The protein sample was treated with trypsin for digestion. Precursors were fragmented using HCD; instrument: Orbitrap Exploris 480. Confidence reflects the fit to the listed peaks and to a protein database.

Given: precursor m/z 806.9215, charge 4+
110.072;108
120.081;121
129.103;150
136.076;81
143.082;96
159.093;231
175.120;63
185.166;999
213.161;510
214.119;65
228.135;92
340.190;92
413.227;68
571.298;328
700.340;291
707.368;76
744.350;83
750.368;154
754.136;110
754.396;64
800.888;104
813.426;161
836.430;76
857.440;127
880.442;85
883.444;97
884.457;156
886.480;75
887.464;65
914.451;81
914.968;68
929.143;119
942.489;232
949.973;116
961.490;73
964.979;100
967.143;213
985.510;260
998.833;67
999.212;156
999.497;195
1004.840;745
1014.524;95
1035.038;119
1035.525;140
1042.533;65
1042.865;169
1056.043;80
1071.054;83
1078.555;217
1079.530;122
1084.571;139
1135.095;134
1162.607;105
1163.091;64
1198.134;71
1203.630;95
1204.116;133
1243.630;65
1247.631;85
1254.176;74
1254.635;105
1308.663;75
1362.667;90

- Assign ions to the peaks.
  175.120 is y1 +R, 413.227 is y3 +HT, 571.298 is y5 +GT, 700.340 is y6 +E, 813.426 is y7 +L, 884.457 is y8 +A, 985.510 is y9 +T, 1084.571 is y10 +V, 1247.631 is y11 +Y, 1362.667 is y12 +D, 750.368 is y13^2+ +H, 800.888 is y14^2+ +T, 857.440 is y15^2+ +L, 914.451 is y16^2+ +N, 949.973 is y17^2+ +A, 1035.038 is y19^2+ +GI, 1078.555 is y20^2+ +S, 1135.095 is y21^2+ +L, 1203.630 is y22^2+ +H, 836.430 is y23^3+ +T, 929.143 is y25^3+ +FM, 967.143 is y26^3+ +N, 1004.840 is y27^3+ +L, 1042.533 is y28^3+ +I, 213.161 is b2 +VI, 1071.054 is b19^2+, 1162.607 is b21-NH3^2+, 1254.176 is b23-H2O^2+, 1254.635 is b23-NH3^2+, 185.166 is a2, 228.135 is LN internal, 110.072 is imm. H, 120.081 is imm. F, 136.076 is imm. Y, 1042.865 is y28^3+ isotope

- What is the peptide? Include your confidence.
  #1 VILNFMTHLSGIANLTHDYVTALEGTHTR | 0.99

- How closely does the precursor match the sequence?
  A theoretical m/z of 806.9185 puts the error at +3.7 ppm.